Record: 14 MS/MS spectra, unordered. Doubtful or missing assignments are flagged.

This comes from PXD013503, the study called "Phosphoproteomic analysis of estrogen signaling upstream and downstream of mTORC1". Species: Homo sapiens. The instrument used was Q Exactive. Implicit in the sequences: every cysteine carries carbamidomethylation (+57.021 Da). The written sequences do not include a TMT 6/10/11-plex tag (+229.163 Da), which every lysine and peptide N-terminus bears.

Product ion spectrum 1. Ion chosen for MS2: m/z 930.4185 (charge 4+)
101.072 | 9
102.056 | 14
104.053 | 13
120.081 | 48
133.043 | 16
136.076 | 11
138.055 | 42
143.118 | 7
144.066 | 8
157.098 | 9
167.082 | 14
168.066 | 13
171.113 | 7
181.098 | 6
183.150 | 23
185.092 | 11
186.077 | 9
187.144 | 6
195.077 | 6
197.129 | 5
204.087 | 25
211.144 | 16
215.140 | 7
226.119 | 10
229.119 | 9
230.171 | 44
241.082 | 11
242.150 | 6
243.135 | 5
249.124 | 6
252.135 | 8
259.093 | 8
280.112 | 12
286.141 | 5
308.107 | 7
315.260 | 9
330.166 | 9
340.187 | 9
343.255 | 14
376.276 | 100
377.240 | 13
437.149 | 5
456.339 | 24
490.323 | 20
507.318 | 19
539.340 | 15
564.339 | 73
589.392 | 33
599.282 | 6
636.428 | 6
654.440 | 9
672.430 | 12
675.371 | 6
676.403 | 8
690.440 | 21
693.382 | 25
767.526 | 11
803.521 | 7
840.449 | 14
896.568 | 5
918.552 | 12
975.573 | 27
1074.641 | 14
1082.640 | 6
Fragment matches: no assignments
Candidates, best first: unidentified

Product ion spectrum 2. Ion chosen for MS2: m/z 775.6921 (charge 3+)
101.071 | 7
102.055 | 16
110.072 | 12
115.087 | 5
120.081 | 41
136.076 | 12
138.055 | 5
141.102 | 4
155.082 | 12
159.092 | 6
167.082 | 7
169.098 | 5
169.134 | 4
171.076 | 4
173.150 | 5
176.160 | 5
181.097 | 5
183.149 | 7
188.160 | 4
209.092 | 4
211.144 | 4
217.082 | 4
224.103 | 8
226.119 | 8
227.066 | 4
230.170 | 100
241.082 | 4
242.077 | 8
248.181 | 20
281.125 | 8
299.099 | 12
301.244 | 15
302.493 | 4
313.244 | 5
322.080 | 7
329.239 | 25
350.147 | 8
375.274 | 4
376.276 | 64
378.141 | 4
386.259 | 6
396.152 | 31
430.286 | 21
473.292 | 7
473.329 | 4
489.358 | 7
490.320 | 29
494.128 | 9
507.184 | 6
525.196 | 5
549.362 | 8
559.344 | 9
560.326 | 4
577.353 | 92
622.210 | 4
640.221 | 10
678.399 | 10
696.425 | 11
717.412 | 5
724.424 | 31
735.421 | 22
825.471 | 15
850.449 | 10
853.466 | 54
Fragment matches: no assignments
Candidates, best first: not identified

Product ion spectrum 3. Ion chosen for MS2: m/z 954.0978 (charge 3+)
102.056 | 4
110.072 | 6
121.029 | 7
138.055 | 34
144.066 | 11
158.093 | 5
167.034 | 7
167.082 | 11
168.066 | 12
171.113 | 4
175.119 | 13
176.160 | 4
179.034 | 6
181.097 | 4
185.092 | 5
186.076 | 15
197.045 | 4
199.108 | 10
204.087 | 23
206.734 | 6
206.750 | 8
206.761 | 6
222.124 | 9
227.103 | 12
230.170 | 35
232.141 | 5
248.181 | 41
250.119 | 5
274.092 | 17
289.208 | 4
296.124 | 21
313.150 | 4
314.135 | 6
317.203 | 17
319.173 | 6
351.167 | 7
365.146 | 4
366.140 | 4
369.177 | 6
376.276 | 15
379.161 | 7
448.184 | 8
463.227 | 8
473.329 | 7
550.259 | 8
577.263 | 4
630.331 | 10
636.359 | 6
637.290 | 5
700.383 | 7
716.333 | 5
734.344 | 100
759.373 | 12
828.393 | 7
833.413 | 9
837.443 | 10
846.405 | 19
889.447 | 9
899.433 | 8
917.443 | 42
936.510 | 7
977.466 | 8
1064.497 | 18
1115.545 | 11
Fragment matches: no assignments
Candidates, best first: no peptide assigned

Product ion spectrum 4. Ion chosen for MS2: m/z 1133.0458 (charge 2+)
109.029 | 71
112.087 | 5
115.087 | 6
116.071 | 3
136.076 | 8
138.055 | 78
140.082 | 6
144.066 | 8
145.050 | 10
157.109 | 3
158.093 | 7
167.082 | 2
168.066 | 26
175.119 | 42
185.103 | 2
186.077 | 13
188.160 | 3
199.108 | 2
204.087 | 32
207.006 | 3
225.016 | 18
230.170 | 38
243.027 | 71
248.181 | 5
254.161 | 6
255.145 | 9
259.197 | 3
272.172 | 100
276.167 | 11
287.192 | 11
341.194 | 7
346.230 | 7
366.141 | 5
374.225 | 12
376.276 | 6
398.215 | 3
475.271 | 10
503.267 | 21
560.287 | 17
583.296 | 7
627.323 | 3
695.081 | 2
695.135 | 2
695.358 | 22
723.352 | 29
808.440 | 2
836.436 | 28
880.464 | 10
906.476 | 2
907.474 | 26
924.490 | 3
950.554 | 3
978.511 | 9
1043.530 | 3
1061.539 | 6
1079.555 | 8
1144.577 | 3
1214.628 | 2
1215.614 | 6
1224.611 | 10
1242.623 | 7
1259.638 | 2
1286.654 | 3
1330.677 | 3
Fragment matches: no assignments
Candidates, best first: no confident match

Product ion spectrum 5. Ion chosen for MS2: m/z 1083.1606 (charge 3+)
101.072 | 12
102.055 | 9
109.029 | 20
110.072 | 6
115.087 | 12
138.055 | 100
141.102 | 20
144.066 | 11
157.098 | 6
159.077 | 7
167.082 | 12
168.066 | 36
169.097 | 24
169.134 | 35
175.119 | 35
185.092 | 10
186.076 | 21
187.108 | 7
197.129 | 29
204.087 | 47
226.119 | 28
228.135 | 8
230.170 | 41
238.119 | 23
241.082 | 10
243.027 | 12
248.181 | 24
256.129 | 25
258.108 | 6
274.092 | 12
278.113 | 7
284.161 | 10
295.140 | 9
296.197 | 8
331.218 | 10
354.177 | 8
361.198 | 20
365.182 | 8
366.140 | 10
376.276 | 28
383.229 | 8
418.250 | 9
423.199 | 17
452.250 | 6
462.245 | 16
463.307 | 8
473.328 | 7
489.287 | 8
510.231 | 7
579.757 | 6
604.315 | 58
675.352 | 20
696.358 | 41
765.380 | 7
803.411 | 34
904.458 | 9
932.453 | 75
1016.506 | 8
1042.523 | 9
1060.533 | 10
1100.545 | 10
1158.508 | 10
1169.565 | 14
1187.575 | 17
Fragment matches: 175.119 -> y1 +R; 361.198 -> y2 +W; 462.245 -> y3 +T; 696.358 -> y5 +PH; 1158.508 -> y9; 579.757 -> y9^2; 331.218 -> b1 +T; 418.250 -> b2 +S; 489.287 -> b3 +A; 604.315 -> b4 +D; 675.352 -> b5 +A; 803.411 -> b6 +Q; 932.453 -> b7 +E; 1100.545 -> b9 +PA; 1187.575 -> b10 +S; 765.380 -> y6-98; 1060.533 -> y9-98; 1169.565 -> b10-18; 904.458 -> a7; 238.119 -> internal-PAS-18; 256.129 -> internal-PAS; 258.108 -> internal-ADA; 284.161 -> internal-SPV; 296.197 -> internal-PVV; 354.177 -> internal-PQQ; 383.229 -> internal-SPVV; 452.250 -> internal-PASPV; 101.072 -> imm(Q); 102.055 -> imm(E); 110.072 -> imm(H); 230.170 -> intact tag
Candidates, best first: {"TSADAQEPASPVVSPQQS[+79.9663]PPTS[+79.9663]PHTWR": "75%", "TSADAQEPASPVVS[+79.9663]PQQSPPTS[+79.9663]PHTWR": "20%"}
Localization is not certain.

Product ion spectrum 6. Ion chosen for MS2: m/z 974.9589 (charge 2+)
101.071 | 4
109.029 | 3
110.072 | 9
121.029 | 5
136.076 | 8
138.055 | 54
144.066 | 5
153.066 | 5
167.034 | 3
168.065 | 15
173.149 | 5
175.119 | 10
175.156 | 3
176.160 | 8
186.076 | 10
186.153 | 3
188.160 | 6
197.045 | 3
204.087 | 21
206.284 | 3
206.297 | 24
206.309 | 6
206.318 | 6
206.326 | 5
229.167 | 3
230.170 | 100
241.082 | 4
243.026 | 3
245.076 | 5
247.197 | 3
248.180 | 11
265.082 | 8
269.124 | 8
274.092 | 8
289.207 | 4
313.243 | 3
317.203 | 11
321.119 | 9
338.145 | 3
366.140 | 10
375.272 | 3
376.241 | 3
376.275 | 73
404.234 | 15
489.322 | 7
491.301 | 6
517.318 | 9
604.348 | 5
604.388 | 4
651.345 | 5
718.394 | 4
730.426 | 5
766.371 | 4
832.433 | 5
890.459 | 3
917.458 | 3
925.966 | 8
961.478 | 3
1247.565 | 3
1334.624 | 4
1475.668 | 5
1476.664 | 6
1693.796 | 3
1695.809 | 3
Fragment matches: 376.275 -> y1 +K; 491.301 -> y2 +D; 604.388 -> y3 +L; 317.203 -> b1 +S; 404.234 -> b2 +S; 517.318 -> b3 +L; 604.348 -> b4 +S; 718.394 -> b5 +N; 832.433 -> b6 +N; 961.478 -> b7 +E; 730.426 -> y5-98; 890.459 -> y6-98; 1334.624 -> y10-98; 1247.565 -> b10-98; 1475.668 -> b12-98; 289.207 -> a1; 376.241 -> a2; 489.322 -> a3; 925.966 -> parent-98^2; 230.170 -> intact tag; 1476.664 -> b12-98 iso1
Candidates, best first: {"SSLSNNECGS[+79.9663]LDK": "99%"}
Share of listed intensity explained: 47%

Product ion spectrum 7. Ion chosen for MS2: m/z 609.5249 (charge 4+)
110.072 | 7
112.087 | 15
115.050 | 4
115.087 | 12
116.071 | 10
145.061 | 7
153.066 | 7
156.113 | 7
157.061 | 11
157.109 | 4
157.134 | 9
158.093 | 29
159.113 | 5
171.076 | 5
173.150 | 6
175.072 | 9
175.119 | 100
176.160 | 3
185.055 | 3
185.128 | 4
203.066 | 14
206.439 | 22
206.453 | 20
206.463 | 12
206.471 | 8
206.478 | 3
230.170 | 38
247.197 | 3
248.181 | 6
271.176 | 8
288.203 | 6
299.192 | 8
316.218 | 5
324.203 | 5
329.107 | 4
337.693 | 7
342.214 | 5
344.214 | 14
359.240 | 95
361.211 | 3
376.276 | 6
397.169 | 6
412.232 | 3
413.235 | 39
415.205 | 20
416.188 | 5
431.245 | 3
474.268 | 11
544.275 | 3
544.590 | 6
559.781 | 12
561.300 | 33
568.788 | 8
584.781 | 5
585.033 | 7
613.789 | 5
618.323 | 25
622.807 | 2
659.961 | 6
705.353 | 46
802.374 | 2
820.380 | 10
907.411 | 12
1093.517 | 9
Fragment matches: no assignments
Candidates, best first: none found

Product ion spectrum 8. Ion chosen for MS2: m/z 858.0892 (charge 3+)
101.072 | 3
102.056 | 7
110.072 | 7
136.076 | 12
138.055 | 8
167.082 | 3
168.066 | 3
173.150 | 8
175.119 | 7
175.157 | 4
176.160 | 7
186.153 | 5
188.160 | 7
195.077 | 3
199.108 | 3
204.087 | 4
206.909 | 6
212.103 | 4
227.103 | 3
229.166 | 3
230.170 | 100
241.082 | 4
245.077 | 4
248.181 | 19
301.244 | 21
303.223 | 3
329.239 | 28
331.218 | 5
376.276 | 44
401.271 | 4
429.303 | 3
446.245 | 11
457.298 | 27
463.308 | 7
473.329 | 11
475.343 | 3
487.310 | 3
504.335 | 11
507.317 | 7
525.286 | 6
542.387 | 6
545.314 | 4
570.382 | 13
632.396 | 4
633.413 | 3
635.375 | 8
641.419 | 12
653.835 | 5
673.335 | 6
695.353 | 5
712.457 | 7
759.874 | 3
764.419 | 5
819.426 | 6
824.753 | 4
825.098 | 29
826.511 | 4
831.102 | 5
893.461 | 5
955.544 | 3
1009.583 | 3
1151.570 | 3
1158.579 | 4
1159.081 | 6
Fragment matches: 376.276 -> y1 +K; 507.317 -> y2 +M; 635.375 -> y3 +Q; 764.419 -> y4 +E; 893.461 -> y5 +E; 525.286 -> y6^2 +R; 653.835 -> y8^2 +QE; 329.239 -> b1 +V; 457.298 -> b2 +Q; 570.382 -> b3 +I; 641.419 -> b4 +A; 712.457 -> b5 +A; 955.544 -> b7 +NE; 695.353 -> y9-98^2; 759.874 -> y10-98^2; 301.244 -> a1; 429.303 -> a2; 542.387 -> a3; 825.098 -> parent-98^3; 101.072 -> imm(Q); 102.056 -> imm(E); 230.170 -> intact tag
Candidates, best first: {"VQIAANEET[+79.9663]QEREEQMK as its M+1 isotope": "99%"}
Share of listed intensity explained: 60%

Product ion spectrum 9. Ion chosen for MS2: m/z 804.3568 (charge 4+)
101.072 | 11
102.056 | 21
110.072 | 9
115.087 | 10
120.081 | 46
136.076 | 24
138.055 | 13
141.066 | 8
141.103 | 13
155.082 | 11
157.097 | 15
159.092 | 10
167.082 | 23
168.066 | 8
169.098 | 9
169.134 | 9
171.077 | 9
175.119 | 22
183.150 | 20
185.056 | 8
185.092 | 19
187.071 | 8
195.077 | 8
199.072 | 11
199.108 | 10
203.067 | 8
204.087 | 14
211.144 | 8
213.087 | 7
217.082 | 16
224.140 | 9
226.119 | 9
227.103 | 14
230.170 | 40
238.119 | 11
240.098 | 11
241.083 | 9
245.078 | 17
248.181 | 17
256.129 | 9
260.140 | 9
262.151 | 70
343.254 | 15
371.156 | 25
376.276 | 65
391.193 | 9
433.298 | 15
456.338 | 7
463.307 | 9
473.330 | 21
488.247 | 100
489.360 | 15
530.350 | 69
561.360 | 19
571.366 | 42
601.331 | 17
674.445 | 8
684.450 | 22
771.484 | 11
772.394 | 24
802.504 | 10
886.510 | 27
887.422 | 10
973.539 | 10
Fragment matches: no assignments
Candidates, best first: unassigned

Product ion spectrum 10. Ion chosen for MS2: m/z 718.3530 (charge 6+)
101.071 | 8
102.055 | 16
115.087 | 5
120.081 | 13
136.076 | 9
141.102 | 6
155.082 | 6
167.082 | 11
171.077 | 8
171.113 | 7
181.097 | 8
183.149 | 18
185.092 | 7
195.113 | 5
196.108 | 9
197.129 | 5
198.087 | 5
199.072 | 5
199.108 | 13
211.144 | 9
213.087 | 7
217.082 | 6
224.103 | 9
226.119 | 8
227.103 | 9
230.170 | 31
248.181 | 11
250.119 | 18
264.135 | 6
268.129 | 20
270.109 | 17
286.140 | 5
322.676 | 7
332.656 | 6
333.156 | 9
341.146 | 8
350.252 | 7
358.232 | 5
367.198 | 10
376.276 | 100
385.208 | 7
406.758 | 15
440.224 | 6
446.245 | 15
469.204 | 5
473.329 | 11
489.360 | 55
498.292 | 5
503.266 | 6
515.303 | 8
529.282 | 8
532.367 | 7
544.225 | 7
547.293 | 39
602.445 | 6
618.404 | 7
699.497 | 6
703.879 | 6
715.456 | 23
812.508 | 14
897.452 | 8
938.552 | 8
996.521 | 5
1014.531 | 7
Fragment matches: no assignments
Candidates, best first: none found

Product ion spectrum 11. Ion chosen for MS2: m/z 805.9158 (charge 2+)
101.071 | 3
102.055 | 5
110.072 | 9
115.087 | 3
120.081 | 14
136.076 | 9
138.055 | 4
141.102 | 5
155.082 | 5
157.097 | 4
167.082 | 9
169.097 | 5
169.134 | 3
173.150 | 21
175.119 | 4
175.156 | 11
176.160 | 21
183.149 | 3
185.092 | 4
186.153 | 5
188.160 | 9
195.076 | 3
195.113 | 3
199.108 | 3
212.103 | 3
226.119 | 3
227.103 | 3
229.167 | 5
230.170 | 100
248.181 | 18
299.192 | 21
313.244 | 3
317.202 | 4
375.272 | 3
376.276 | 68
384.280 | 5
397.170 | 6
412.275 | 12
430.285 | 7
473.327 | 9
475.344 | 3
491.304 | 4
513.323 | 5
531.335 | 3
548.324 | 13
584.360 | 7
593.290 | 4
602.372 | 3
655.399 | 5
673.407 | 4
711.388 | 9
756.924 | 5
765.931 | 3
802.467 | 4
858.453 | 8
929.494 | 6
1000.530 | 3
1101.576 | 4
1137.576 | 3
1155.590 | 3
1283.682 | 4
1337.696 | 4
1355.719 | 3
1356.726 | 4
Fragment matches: 376.276 -> y1 +K; 491.304 -> y2 +D; 548.324 -> y3 +G; 711.388 -> y4 +Y; 858.453 -> y5 +F; 929.494 -> y6 +A; 1000.530 -> y7 +A; 1101.576 -> y8 +T; 397.170 -> b1 +S[+79.9663]; 412.275 -> b2-98; 513.323 -> b3-98; 593.290 -> b3-18; 584.360 -> b4-98; 655.399 -> b5-98; 802.467 -> b6-98; 1137.576 -> b9-98; 756.924 -> parent-98^2; 120.081 -> imm(F); 136.076 -> imm(Y); 230.170 -> intact tag
Candidates, best first: {"S[+79.9663]LTAAFYGDK": "98%"}
Share of listed intensity explained: 53%

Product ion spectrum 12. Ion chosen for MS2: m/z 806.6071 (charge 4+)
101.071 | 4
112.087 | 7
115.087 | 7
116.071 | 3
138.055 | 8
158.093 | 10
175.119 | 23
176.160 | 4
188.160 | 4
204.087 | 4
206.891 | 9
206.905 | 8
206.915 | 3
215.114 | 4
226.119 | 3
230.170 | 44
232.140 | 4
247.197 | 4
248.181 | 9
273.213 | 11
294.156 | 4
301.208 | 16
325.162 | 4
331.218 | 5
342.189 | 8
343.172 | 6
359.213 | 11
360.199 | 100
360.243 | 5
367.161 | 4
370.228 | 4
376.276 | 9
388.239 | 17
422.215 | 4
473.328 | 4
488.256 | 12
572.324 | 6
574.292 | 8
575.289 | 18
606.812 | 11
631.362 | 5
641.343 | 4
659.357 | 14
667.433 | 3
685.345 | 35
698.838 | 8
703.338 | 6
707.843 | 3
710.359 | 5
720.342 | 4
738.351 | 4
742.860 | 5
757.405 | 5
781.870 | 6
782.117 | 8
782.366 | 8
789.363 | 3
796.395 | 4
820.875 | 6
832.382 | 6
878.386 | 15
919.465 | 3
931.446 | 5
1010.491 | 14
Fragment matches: no assignments
Candidates, best first: unassigned

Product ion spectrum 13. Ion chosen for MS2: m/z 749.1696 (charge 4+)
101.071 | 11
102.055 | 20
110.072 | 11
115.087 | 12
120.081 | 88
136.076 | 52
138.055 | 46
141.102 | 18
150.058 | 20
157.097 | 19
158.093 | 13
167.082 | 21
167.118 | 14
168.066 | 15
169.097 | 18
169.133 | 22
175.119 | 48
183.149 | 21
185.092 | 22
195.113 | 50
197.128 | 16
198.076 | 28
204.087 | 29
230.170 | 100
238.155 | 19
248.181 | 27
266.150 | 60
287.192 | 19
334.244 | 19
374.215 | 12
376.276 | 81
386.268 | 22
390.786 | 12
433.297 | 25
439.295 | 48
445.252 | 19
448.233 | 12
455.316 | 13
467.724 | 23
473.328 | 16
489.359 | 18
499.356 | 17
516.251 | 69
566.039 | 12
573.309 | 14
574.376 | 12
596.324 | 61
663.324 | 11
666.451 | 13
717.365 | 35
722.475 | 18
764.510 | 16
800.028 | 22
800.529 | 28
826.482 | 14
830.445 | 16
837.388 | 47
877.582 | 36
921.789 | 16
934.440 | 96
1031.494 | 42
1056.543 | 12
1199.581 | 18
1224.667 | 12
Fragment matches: 175.119 -> y1 +R; 448.233 -> y3 +LC; 663.324 -> y5 +SQ; 837.388 -> y7 +SS; 934.440 -> y8 +P; 467.724 -> y8^2; 1031.494 -> y9 +P; 516.251 -> y9^2; 1199.581 -> y11 +PA; 386.268 -> b1 +R; 499.356 -> b2 +I; 158.093 -> y1-17; 877.582 -> b6-98; 439.295 -> b6-98^2; 666.451 -> b8-98^2; 764.510 -> b10-98^2; 800.028 -> b11-98^2; 266.150 -> internal-APP; 722.475 -> internal-PKPVA; 101.071 -> imm(Q); 230.170 -> intact tag; 800.529 -> b11-98^2 iso1
Candidates, best first: {"RIPVLS[+79.9663]PKPVAPPAPPSSSQLCR as its M+1 isotope": "99%"}
Share of listed intensity explained: 43%

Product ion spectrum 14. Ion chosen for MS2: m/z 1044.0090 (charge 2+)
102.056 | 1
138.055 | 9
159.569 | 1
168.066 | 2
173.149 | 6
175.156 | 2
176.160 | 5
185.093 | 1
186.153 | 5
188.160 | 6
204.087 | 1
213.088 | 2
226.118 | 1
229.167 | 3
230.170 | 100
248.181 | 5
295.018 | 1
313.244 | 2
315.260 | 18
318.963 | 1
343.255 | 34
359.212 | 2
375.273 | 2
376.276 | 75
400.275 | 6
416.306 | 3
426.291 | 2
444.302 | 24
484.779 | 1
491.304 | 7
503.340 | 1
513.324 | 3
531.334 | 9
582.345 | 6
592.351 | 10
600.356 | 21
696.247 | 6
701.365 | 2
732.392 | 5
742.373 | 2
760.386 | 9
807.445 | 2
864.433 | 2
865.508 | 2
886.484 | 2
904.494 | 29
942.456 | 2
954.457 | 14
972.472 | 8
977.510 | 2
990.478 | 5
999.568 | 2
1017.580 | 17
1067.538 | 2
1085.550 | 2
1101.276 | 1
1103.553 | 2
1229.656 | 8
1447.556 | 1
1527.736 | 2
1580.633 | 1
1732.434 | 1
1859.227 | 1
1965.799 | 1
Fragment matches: 376.276 -> y1 +K; 491.304 -> y2 +D; 592.351 -> y3 +T; 807.445 -> y5 +SQ; 904.494 -> y6 +P; 1017.580 -> y7 +L; 1229.656 -> y9 +PD; 343.255 -> b1 +L; 444.302 -> b2 +T; 531.334 -> b3 +S; 886.484 -> y6-18; 999.568 -> y7-18; 426.291 -> b2-18; 513.324 -> b3-18; 600.356 -> b4-98; 760.386 -> b5-98; 972.472 -> b7-98; 1085.550 -> b8-98; 315.260 -> a1; 416.306 -> a2; 503.340 -> a3; 185.093 -> internal-PS; 213.088 -> internal-PD; 230.170 -> intact tag
Candidates, best first: {"LTSS[+79.9663]CPDLPSQTDK": "95%"}
Share of listed intensity explained: 75%